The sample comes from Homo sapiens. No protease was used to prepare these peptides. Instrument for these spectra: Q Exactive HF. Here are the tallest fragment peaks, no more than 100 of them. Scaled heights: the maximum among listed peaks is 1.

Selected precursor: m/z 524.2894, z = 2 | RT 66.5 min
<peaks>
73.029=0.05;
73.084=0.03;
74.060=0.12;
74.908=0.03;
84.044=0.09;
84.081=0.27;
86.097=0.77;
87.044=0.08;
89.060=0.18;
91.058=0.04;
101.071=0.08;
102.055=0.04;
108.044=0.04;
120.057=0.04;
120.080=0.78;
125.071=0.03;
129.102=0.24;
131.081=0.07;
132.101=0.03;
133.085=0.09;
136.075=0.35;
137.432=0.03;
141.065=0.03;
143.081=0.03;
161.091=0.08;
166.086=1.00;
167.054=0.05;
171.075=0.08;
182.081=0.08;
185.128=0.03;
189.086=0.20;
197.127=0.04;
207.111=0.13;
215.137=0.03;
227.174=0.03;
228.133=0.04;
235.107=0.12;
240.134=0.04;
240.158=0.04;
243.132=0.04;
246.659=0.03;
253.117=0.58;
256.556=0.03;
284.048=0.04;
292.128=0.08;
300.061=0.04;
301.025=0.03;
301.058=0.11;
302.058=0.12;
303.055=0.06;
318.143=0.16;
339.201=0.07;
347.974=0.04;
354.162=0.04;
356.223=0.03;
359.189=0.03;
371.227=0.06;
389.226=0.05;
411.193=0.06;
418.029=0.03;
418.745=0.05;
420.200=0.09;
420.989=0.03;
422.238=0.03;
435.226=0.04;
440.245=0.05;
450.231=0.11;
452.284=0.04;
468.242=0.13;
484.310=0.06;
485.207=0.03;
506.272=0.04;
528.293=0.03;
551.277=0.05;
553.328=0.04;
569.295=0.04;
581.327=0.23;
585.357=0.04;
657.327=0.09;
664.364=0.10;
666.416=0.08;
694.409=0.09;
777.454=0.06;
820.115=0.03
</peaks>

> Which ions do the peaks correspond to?
166.086 = y1 +F, 253.117 = y2 +S, 354.162 = y3 +T, 339.201 = b3 +[-17.0265]-QVK, 468.242 = b4 +E, 581.327 = b5 +L, 694.409 = b6 +L, 235.107 = y2-H2O, 450.231 = b4-H2O, 777.454 = b7-H2O, 389.226 = b7-H2O²⁺, 84.044 = a1, 440.245 = a4, 553.328 = a5, 666.416 = a6, 161.091 = TS-CO internal, 171.075 = TS-H2O internal, 189.086 = TS internal, 197.127 = LT-H2O internal, 215.137 = LT internal, 227.174 = LL internal, 243.132 = EL internal, 371.227 = KEL internal, 484.310 = KELL internal, 74.060 = immonium T, 84.081 = immonium K-NH3, 86.097 = immonium L/I, 101.071 = immonium Q, 102.055 = immonium E, 120.080 = immonium F

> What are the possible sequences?
- [-17.0265]-QVKELLTSF: 0.99

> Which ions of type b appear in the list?
b3, b4, b5 and b6.

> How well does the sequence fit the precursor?
That is an error of -0.5 ppm, since the calculated m/z is 524.2897.

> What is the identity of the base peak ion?
The peak at m/z 166.086 is y1: the last residue (F), charge 1+.